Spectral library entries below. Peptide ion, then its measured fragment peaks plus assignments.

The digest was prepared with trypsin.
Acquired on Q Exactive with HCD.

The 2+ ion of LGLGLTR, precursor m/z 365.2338
<peaks>
  56.050	3
  61.011	4
  68.486	1
  70.066	7
  72.081	3
  74.060	1 <Imm-T>
  84.045	2
  84.081	4
  86.097	100 <Imm-L/I>
  96.773	4
  104.053	2
  110.071	2
  115.086	1
  120.080	2
  129.102	2
  136.075	5
  143.117	7 <a2>
  153.102	2 <b2-H2O>
  155.081	2
  158.092	2 <y1-NH3>
  165.105	1
  171.112	12 <b2>
  175.118	10 <y1>
  187.144	1
  199.180	1
  211.115	3
  233.625	17
  247.622	4
  249.158	2
  257.627	1
  259.140	1 <y2-NH3>
  265.158	1
  271.176	1 <y5-H2O++>
  276.165	2 <y2>
  280.180	3 <y5++>
  288.201	3
  302.150	2
  342.843	1
  348.165	2
  356.227	1 <prec-H2O++>
  373.688	2
  386.694	1
  389.248	3 <y3>
  390.713	1
  391.212	2
  401.283	1
  414.212	1
  446.270	26 <y4>
  451.266	2
  452.266	3
  462.246	4
  516.312	1
  532.324	1
  533.282	8
  559.354	14 <y5>
  615.324	3
  616.375	29 <y6>
</peaks>
Probability correct: 0.99

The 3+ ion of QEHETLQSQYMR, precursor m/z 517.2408
<peaks>
  120.081	5
  129.065	6
  129.102	23
  130.086	12
  136.075	9 <Imm-Y>
  147.112	29
  159.076	8
  171.076	6
  173.128	9
  175.118	29 <y1>
  183.113	5
  187.070	14
  198.086	7 <b3++>
  199.070	8
  199.180	7
  201.122	12
  213.087	4
  216.097	14 <int QS>
  218.150	4
  229.117	11
  229.153	10
  244.092	11
  260.195	28
  281.125	5
  289.132	5 <y2-NH3>
  290.138	6
  291.671	5
  295.120	7
  304.126	17 <b5-H2O++>
  306.158	19 <y2>
  309.119	5
  311.170	15 <int LQS-H2O>
  313.133	6 <b5++>
  315.201	23
  318.110	8
  329.181	8 <int LQS>
  346.671	7
  347.163	7
  350.145	5
  355.676	10
  360.195	7
  360.669	8 <b6-H2O++>
  369.676	7 <b6++>
  377.158	4 <b3-H2O>
  378.141	5 <b3-NH3>
  378.186	6
  395.168	4 <b3>
  397.684	5 <y6-H2O++>
  398.185	5
  415.220	4
  424.699	7 <b7-H2O++>
  433.703	4 <b7++>
  452.194	4 <y3-NH3>
  459.703	5
  460.728	4
  469.220	56 <y3>
  473.279	10
  499.890	5
  505.235	5 <y8-NH3++>
  507.182	10 <b4-NH3>
  524.210	5 <b4>
  544.316	15
  549.303	10
  580.251	15 <y4-NH3>
  589.232	9
  590.220	14
  597.278	28 <y4>
  607.243	17 <b5-H2O>
  608.229	26 <b5-NH3>
  620.336	9
  625.253	27 <b5>
  645.365	24
  657.375	5
  660.344	7
  667.284	10 <y5-NH3>
  677.360	44
  684.309	100 <y5>
  702.318	4 <y11-H2O++>
  703.296	9
  716.401	19
  720.326	16 <b6-H2O>
  738.337	27 <b6>
  748.400	12
  755.375	5
  761.382	5
  771.393	16
  772.398	53
  777.334	4
  778.323	6
  794.354	7 <y6-H2O>
  795.343	24 <y6-NH3>
  805.416	22
  807.374	5
  812.366	24 <y6>
  832.444	6
  847.441	9
  848.434	5
  866.407	4
  885.480	8
  920.441	53
</peaks>
Probability correct: 0.99

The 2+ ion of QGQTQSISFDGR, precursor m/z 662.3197
<peaks>
  101.071	25 <a1>
  102.055	15
  110.071	10
  120.080	25 <Imm-F>
  129.102	42
  130.086	15
  136.075	25
  141.065	9
  143.117	14
  147.112	23
  158.092	8 <a2>
  168.076	8 <b2-H2O>
  169.096	9
  171.112	8
  173.127	19
  175.118	41 <y1>
  183.112	11
  186.086	15 <b2>
  199.180	11
  201.123	63
  204.134	9
  214.154	11
  215.138	10
  216.097	8
  219.079	9
  226.081	8
  229.117	86
  230.116	11
  232.139	48 <y2>
  240.133	9
  245.113	20
  246.180	14
  249.107	10
  249.159	11
  254.149	11
  274.122	16
  274.186	28
  277.151	13
  282.179	10
  285.156	14
  290.000	12
  294.181	13
  297.120	24 <b3-NH3>
  300.190	8
  314.141	13 <b3>
  317.217	20
  328.186	11
  340.195	11
  345.157	22
  347.166	8 <y3>
  348.189	11 <int ISF>
  380.152	13
  383.190	11
  384.221	11
  388.199	12
  388.254	12
  398.165	15 <b4-NH3>
  411.223	9
  415.191	10 <b4>
  416.193	57
  443.192	25
  444.223	8
  461.204	17
  494.233	12 <y4>
  508.216	8
  515.265	19
  574.294	14
  581.265	68 <y5>
  595.244	9
  596.769	13
  609.281	11
  624.781	12
  633.274	8
  644.300	17
  644.801	22
  645.311	13
  653.310	100 <prec-H2O++>
  660.340	22
  694.351	21 <y6>
  781.381	58 <y7>
  823.405	28
  824.392	24
  825.384	10
  842.504	15
  877.381	10
  878.919	8
  892.407	10 <y8-NH3>
  894.435	15
  895.428	18
  909.438	25 <y8>
  948.406	10
  995.484	23
  996.478	27
  997.462	9
  1010.488	31 <y9>
  1074.465	9
  1094.531	11
  1095.545	15
  1096.522	9
  1138.520	9
</peaks>
Probability correct: 0.99